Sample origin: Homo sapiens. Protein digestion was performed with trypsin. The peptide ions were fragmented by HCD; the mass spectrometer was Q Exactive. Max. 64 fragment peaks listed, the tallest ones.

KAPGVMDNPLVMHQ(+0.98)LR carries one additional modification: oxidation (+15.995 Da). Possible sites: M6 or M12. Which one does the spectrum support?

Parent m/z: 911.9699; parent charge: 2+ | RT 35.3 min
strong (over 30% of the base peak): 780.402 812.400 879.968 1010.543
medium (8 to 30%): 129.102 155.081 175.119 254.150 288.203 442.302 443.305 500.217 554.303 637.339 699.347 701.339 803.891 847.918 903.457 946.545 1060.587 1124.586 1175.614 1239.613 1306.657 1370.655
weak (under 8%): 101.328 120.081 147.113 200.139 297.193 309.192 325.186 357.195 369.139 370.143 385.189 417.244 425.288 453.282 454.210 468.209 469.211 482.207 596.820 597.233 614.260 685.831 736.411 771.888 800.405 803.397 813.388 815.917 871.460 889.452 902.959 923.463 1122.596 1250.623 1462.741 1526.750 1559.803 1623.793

y8 at 1010.543, y9 at 1124.586 and y10 at 1239.613 will fit M12 but will not fit M6. The modification is assigned to M12: KAPGVMDNPLVM(+15.99)HQ(+0.98)LR.

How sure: firm
Peak assignments: 175.119: y1, 288.203: y2, 417.244: y3, 554.303: y4, 701.339: y5, 800.405: y6, 1010.543: y8, 1124.586: y9, 1239.613: y10, 1370.655: y11, 685.831: y11 2+, 1526.750: y13, 1623.793: y14, 812.400: y14 2+, 847.918: y15 2+, 200.139: b2, 297.193: b3, 453.282: b5, 699.347: b7, 813.388: b8, 1122.596: b11, 637.339: y5-CH4SO, 736.411: y6-CH4SO, 946.545: y8-CH4SO, 1060.587: y9-CH4SO, 1175.614: y10-CH4SO, 1306.657: y11-CH4SO, 1462.741: y13-CH4SO, 1559.803: y14-CH4SO, 780.402: y14-CH4SO 2+, 803.397: y14-H2O 2+, 803.891: y14-NH3 2+, 815.917: y15-CH4SO 2+, 425.288: a5, 879.968: precursor-CH4SO 2+, 902.959: precursor-H2O 2+, 903.457: precursor-NH3 2+, 155.081: internal-PG, 254.150: internal-PGV, 325.186: internal-NPL, 385.189: internal-PGVM, 500.217: internal-PGVMD, 614.260: internal-PGVMDN